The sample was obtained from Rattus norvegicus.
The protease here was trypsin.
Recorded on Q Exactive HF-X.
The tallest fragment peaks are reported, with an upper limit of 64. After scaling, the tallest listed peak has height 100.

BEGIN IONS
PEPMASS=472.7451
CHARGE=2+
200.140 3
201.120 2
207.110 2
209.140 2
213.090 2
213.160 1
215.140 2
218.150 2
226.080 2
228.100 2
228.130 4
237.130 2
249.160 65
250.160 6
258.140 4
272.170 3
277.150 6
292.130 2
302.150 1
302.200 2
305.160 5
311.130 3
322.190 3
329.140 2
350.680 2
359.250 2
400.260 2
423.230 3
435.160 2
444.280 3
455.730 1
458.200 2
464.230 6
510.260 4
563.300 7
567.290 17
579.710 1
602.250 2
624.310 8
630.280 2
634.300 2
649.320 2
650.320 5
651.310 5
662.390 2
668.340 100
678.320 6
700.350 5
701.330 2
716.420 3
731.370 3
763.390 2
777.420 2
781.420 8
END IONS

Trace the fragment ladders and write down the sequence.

Precursor record: m/z 472.7451 | charge 2+ | neutral mass 943.476 Da.

Take water plus a proton (19.018) as the start and read the y series from the C-terminus:
y2 322.190: +303.172 = a gap consistent with F + R
y3 423.230: +101.040 = T
y4 510.260: +87.030 = S
y5 567.290: +57.030 = G
y6 668.340: +101.050 = T
y7 781.420: +113.080 = L/I
How far from the last y ion to MH+? 163.06 = Y

Together the steps give YLTGST[303.172 Da], with each open stretch written as its mass. L stands for leucine or isoleucine, which have the same mass.

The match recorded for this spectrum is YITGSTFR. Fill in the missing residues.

303.172: FR, 303.170 by calculation
The whole peptide comes to 943.476 Da, against 943.476 measured.

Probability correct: 0.99
Peaks accounted for:
ion	m/z
y6	668.340
a2	249.160
y5	567.290
y7	781.420
prec-NH3^2+	464.230
b2	277.150
y2-NH3	305.160
y6-H2O	650.320
y6-NH3	651.310
y4	510.260
y3	423.230
y2	322.190
IT internal	215.140